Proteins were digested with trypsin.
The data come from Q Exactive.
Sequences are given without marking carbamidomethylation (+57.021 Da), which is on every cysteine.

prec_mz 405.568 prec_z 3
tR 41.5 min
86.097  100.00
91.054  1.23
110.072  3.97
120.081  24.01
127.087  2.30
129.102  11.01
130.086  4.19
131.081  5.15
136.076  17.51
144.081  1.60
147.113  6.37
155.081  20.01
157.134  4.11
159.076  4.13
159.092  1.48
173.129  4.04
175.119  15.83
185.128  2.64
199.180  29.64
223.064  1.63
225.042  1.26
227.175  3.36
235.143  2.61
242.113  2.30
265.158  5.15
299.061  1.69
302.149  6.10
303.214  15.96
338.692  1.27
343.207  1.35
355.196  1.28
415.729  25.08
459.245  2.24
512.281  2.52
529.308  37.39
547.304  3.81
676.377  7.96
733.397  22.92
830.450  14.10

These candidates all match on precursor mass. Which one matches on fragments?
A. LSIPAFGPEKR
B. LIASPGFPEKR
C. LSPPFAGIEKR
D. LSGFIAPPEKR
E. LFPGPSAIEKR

Answer: B

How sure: very strong, 99%
Annotation:
ion	m/z
immonium L/I	86.097
immonium F	120.081
int PG-CO	127.087
int AS-CO	131.081
int PG	155.081
int IA-CO	157.134
int AS	159.076
y1	175.119
int IA	185.128
a2	199.180
b2	227.175
int SPG	242.113
y4++	265.158
int PGF	302.149
y2	303.214
y5++	338.692
int PEK	355.196
y7++	415.729
y8++	459.245
y4-NH3	512.281
y4	529.308
y5	676.377
y6	733.397
y7	830.450